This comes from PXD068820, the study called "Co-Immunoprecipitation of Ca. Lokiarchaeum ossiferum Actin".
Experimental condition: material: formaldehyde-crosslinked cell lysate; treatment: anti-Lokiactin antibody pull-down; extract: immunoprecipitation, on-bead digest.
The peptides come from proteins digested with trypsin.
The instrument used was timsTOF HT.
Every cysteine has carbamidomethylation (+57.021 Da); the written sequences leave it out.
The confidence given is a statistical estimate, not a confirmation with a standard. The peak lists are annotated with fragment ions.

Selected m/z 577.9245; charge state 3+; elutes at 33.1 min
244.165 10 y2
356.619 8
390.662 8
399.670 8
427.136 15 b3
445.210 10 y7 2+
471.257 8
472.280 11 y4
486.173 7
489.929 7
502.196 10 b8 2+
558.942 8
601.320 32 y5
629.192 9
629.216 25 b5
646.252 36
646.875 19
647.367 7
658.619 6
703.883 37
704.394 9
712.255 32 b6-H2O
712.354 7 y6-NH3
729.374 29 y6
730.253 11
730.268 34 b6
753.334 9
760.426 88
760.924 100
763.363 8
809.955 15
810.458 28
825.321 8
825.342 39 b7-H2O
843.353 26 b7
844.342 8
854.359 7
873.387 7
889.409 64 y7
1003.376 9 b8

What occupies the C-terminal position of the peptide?
Lysine, written K.

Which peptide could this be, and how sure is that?
CEHAMTICQEIDPK
Reliability: firm
Close rivals: none

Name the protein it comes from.
Vitamin B12 import ATP-binding protein BtuD (NEF87_000726, A0ABY6HLQ3), residues 353 to 366.

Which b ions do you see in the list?
b3, b5, b6, b7 and b8.

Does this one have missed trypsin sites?
None were missed.